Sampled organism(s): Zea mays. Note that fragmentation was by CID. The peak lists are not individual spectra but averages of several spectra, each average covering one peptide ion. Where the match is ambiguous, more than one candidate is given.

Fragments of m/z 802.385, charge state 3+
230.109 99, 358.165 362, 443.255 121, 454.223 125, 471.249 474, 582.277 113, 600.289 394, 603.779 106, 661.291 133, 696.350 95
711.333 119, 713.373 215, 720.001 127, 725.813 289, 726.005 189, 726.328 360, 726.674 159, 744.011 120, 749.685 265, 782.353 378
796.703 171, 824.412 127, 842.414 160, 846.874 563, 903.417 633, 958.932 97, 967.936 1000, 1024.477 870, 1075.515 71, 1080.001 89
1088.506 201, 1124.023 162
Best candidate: SAAQLELEIEDMGGHLNAYTSR (99%)
Bond coverage: 13 of 21; Order not fixed by the main ion series: S1-A2, G13-H15, N17-R22
Identified fragments:
mz,ion
230.109,b3
358.165,b4
443.255,a5
454.223,b5-NH3
471.249,b5
582.277,b6-H2O
600.289,b6
603.779,y11++
661.291,y12++
696.350,b7-NH3
711.333,y6
713.373,b7
725.813,y13++
726.005,y19+++
726.328,y19+++ isotope
726.674,y19+++ 2nd isotope
749.685,y20+++
782.353,y14++
796.703,precursor-NH3+++
824.412,y7
842.414,b8
846.874,y15++
903.417,y16++
958.932,y17-H2O++
967.936,y17++
1024.477,y18++
1075.515,y10
1080.001,y19-NH3++
1088.506,y19++
1124.023,y20++